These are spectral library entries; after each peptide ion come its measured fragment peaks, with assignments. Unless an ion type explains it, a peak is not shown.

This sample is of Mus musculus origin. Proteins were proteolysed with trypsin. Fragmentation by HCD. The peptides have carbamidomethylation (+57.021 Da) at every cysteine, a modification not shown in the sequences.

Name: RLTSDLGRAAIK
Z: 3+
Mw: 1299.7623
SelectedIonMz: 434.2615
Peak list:
129.103 : 77 (y1-H2O),
130.087 : 100 (y1-NH3),
147.113 : 67 (y1),
270.193 : 4 (b2),
343.697 : 4 (b6++),
364.743 : 16 (y7++),
450.257 : 62 (b8++),
458.272 : 6 (b4),
477.262 : 4 (b9-NH3++),
485.775 : 28 (b9++),
512.289 : 4 (b10-H2O++),
512.785 : 7 (b10-NH3++),
521.294 : 60 (b10++),
556.273 : 14 (b5-NH3),
563.839 : 60 (y11-H2O++),
573.300 : 76 (b5),
577.836 : 7 (b11++),
615.391 : 8 (y6),
1024.557 : 5 (b10-NH3)
Reliability: very high, 99%

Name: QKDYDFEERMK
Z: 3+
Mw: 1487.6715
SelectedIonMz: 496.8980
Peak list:
101.071 : 5 (a1),
102.055 : 19 (immonium E),
104.053 : 4 (immonium M),
120.081 : 100 (b2-H2O++),
129.102 : 74 (y1-H2O),
130.086 : 16 (y1-NH3),
136.076 : 94 (immonium Y),
147.113 : 20 (y1),
239.150 : 15 (b2-H2O),
240.134 : 15 (b2-NH3),
249.124 : 6 (FE-CO internal),
251.102 : 29 (DY-CO internal),
273.147 : 4 (y4-H2O++),
277.118 : 4 (FE internal),
278.153 : 4 (y2),
279.097 : 9 (DY internal),
286.151 : 6 (ER internal),
354.177 : 4 (b3-H2O),
355.161 : 20 (b3-NH3),
394.125 : 7 (DYD internal),
420.207 : 11 (y6++),
434.254 : 11 (y3),
477.721 : 5 (y7++),
518.224 : 7 (b4-NH3),
545.286 : 7 (y4-H2O),
546.232 : 6 (EERM internal),
546.273 : 5 (y4-NH3),
559.252 : 4 (y8++),
562.261 : 4 (FEER internal),
563.297 : 41 (y4),
632.267 : 11 (b5-H2O),
633.250 : 11 (b5-NH3),
674.328 : 14 (y5-H2O),
675.319 : 5 (y5-NH3),
692.339 : 42 (y5),
839.408 : 18 (y6),
954.435 : 11 (y7)
Reliability: very high, 99%

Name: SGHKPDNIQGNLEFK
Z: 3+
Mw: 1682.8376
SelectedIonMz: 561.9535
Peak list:
101.071 : 27 (immonium Q),
110.072 : 80 (immonium H),
117.066 : 15 (a2),
120.081 : 47 (immonium F),
129.102 : 100 (y1-H2O),
130.086 : 35 (y1-NH3),
147.113 : 73 (y1),
172.072 : 12 (GN internal),
200.140 : 10 (NI-CO internal),
228.135 : 10 (NI internal),
243.134 : 9 (LE internal),
264.109 : 28 (b3-H2O),
266.161 : 28 (HK internal),
282.120 : 67 (b3),
285.156 : 14 (GNL internal),
294.181 : 77 (y2),
300.130 : 9 (QGN internal),
311.652 : 11 (b6++),
327.131 : 9 (PDN internal),
360.159 : 35 (b7-NH3++),
405.212 : 12 (y3-H2O),
410.215 : 38 (b4),
425.214 : 8 (b8++),
536.309 : 9 (y4),
622.294 : 12 (b6),
707.370 : 50 (y6),
736.335 : 30 (b7),
817.416 : 12 (y7-H2O),
818.403 : 36 (y7-NH3),
835.429 : 13 (y7)
Reliability: very high, 99%

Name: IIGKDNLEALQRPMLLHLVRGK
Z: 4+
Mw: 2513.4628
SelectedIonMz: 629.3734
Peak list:
102.055 : 6 (immonium E),
110.072 : 50 (immonium H),
129.102 : 100 (y1-H2O),
130.087 : 10 (y1-NH3),
147.113 : 16 (y1),
186.124 : 37 (y2-H2O),
199.181 : 77 (a2),
227.176 : 12 (b2),
301.150 : 11 (GKD internal),
343.160 : 6 (DNL internal),
355.227 : 19 (y6++),
459.304 : 22 (y4),
572.388 : 31 (y5),
709.447 : 20 (y6),
724.439 : 7 (y12++),
724.940 : 7 (y12++ isotope),
763.441 : 9 (y20+++),
763.772 : 13 (y20+++ isotope),
780.980 : 12 (y13++),
790.437 : 6 (b14++),
807.985 : 5 (y14-NH3++),
816.499 : 38 (y14++),
872.511 : 8 (y15-NH3++),
881.020 : 38 (y15++),
881.521 : 45 (y15++ isotope),
937.565 : 9 (y16++),
938.063 : 14 (y16++ isotope),
994.585 : 9 (y17++),
995.085 : 13 (y17++ isotope),
1052.098 : 14 (y18++),
1052.598 : 24 (y18++ isotope),
1163.707 : 7 (y10)
Reliability: very high, 99%